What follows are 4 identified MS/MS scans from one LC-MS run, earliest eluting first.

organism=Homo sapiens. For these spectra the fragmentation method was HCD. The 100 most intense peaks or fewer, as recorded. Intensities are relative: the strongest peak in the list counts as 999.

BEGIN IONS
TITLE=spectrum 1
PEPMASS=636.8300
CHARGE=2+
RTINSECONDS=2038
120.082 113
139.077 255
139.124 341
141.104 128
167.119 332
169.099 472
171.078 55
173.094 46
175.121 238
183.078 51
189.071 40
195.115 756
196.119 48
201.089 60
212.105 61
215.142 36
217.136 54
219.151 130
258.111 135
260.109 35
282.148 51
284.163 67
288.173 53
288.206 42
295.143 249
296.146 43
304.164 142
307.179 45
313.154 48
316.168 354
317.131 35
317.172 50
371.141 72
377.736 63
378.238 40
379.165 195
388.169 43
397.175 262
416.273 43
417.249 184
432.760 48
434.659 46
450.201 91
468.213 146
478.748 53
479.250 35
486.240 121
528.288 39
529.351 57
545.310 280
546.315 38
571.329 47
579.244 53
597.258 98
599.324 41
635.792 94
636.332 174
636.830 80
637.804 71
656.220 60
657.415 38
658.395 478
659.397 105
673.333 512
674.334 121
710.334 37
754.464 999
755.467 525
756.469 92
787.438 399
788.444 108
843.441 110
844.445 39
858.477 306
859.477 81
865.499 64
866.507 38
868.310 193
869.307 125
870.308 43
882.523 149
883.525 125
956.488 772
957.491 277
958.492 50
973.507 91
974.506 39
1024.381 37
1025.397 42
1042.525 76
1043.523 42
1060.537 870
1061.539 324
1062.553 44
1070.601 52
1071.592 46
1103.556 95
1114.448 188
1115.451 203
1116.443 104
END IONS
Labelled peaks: y1 at 175.12, y2 at 304.16, y3 at 417.25, y4 at 545.31, y5 at 658.40, y6 at 787.44, y7 at 858.48, y8 at 973.51, y9 at 1060.54, y4-NH3 at 528.29, y8-NH3^2+ at 478.75, y9-H2O at 1042.53, b2-H2O at 195.12, b3-H2O at 282.15, b4-H2O at 397.18, b5-H2O at 468.21, b6-H2O at 597.26, p^2+ at 636.83, b2-H2O isotope at 196.12, y8-NH3^2+ isotope at 479.25, y4 isotope at 546.32, y5 isotope at 659.40, y6 isotope at 788.44, y7 isotope at 859.48, y8 isotope at 974.51, y9-H2O isotope at 1043.52, y9 isotope at 1061.54
Candidate: [Acetyl]-LGSDAELQIER
Confidence: almost certain, 99%
Alternatives: none found

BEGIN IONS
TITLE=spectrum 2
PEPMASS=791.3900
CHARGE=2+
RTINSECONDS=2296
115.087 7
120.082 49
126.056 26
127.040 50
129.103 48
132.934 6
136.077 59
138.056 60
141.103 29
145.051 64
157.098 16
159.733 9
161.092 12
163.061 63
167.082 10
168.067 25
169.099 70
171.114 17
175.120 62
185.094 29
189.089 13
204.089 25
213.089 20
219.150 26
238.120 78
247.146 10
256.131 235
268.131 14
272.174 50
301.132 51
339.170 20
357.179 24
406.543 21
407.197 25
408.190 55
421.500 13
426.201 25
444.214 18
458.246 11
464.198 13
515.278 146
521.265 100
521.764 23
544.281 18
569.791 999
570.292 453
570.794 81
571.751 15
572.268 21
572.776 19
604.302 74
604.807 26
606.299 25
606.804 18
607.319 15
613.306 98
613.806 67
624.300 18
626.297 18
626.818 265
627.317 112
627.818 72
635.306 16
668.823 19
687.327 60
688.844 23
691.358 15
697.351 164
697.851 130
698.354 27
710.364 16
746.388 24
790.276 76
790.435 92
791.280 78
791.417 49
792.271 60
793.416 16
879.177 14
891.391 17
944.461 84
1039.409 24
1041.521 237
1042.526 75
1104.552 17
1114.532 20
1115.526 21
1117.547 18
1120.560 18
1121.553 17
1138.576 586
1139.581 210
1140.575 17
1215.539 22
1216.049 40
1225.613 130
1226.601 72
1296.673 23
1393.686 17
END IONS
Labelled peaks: y1 at 175.12, y2 at 272.17, y4 at 515.28, y6 at 687.33, y9 at 944.46, y10 at 1041.52, y10^2+ at 521.27, y11 at 1138.58, y11^2+ at 569.79, y12 at 1225.61, y12^2+ at 613.31, y14 at 1393.69, y14^2+ at 697.35, b2 at 189.09, b4 at 357.18, b5 at 444.21, y11-H2O at 1120.56, y12-H2O^2+ at 604.30, y14-NH3^2+ at 688.84, b3-H2O at 268.13, b4-H2O at 339.17, b5-H2O at 426.20, a2 at 161.09, internal PA-CO at 141.10, internal SP-CO at 157.10, internal SP-H2O at 167.08, internal PA at 169.10, internal IG at 171.11, internal SP at 185.09, internal SPA-H2O at 238.12, internal SPA at 256.13, y10^2+ isotope at 521.76, y11^2+ isotope at 570.29, y11^2+ 2nd isotope at 570.79, y12-H2O^2+ isotope at 604.81, y12^2+ isotope at 613.81, y14^2+ isotope at 697.85, y14^2+ 2nd isotope at 698.35, y10 isotope at 1042.53, y11 isotope at 1139.58, y11 2nd isotope at 1140.58
Candidate: TSPASPPGSIGDGWPR
Confidence: almost certain, 99%
Alternatives: none found

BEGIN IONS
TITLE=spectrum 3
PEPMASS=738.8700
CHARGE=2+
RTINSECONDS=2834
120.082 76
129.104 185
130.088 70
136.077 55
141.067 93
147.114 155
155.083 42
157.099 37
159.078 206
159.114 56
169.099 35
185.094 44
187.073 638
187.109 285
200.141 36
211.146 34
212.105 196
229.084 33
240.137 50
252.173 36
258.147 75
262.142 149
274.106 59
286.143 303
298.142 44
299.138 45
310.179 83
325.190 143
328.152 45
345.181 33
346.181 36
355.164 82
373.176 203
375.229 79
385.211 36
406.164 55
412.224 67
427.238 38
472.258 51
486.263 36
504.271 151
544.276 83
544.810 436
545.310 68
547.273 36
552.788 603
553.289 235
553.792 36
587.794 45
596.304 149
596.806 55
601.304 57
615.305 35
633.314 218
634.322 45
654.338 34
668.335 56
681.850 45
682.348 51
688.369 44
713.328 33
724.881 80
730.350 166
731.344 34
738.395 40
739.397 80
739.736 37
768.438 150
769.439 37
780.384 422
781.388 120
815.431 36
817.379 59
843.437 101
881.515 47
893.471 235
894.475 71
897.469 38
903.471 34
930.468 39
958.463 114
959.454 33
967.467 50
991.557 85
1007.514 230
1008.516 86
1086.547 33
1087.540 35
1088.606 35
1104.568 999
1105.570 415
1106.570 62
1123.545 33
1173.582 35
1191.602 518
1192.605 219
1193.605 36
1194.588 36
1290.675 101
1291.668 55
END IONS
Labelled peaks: y1 at 147.11, y2 at 262.14, y3 at 375.23, y4 at 504.27, y5 at 633.31, y6 at 780.38, y7 at 893.47, y8 at 1007.51, y9 at 1104.57, y9^2+ at 552.79, y10 at 1191.60, y10^2+ at 596.30, y11 at 1290.68, b2 at 187.07, b3 at 286.14, b4 at 373.18, y1-H2O at 129.10, y1-NH3 at 130.09, y4-H2O at 486.26, y5-H2O at 615.31, y9-NH3 at 1087.54, y9-NH3^2+ at 544.28, y10-H2O at 1173.58, y10-NH3^2+ at 587.79, b4-H2O at 355.16, a2 at 159.08, a3 at 258.15, a4 at 345.18, internal SP-CO at 157.10, internal VS-CO at 159.11, internal VS-H2O at 169.10, internal SP at 185.09, internal VS at 187.11, internal PN at 212.11, internal SPN at 299.14, internal PNL at 325.19, internal FEE at 406.16, internal SPNL at 412.22, internal PNLF at 472.26, internal PNLFE at 601.30, internal PNLFEE at 730.35, immonium F at 120.08, y9^2+ isotope at 553.29, y9^2+ 2nd isotope at 553.79, y10^2+ isotope at 596.81, y5 isotope at 634.32, y6 isotope at 781.39, y7 isotope at 894.48, y8 isotope at 1008.52, y9 isotope at 1105.57, y9 2nd isotope at 1106.57, y10 isotope at 1192.61, y10 2nd isotope at 1193.61, y11 isotope at 1291.67
Candidate: GEVSPNLFEEIDK
Confidence: almost certain, 99%
Alternatives: none found

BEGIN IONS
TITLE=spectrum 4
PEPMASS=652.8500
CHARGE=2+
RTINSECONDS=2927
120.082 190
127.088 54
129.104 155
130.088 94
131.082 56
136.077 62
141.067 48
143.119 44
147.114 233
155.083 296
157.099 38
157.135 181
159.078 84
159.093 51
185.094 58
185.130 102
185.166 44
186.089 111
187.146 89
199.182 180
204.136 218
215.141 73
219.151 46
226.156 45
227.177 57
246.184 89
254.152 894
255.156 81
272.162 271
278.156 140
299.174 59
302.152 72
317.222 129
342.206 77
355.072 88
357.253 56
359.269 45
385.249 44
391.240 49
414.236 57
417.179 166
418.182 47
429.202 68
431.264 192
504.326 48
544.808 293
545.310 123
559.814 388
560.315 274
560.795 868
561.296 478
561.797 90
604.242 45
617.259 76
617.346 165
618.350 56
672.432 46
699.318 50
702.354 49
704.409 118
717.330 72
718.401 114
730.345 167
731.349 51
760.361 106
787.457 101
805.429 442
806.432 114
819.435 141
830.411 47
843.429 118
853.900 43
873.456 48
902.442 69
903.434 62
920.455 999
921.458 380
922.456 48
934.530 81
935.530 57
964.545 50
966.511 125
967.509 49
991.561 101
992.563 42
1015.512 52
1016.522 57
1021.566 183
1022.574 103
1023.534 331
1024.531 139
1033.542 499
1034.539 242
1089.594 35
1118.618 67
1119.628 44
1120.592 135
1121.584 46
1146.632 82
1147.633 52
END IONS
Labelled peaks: y1 at 147.11, y2 at 204.14, y3 at 317.22, y4 at 431.26, y5 at 617.35, y6 at 718.40, y7 at 805.43, y8 at 920.46, y9 at 1033.54, y10 at 1146.63, b2 at 159.08, b3 at 272.16, b4 at 385.25, y1-H2O at 129.10, y1-NH3 at 130.09, y4-NH3 at 414.24, y8-H2O at 902.44, y8-NH3 at 903.43, y9-NH3 at 1016.52, b2-H2O at 141.07, b3-H2O at 254.15, a2 at 131.08, a4 at 357.25, internal TL-CO at 187.15, internal LL-CO at 199.18, internal TL at 215.14, internal LL at 227.18, internal LLD at 342.21, immonium W at 159.09, b3-H2O isotope at 255.16, y5 isotope at 618.35, y7 isotope at 806.43, y8 isotope at 921.46, y8 2nd isotope at 922.46, y9 isotope at 1034.54, y10 isotope at 1147.63
Candidate: GTLLDSTWNLGK
Confidence: almost certain, 99%
Alternatives: none found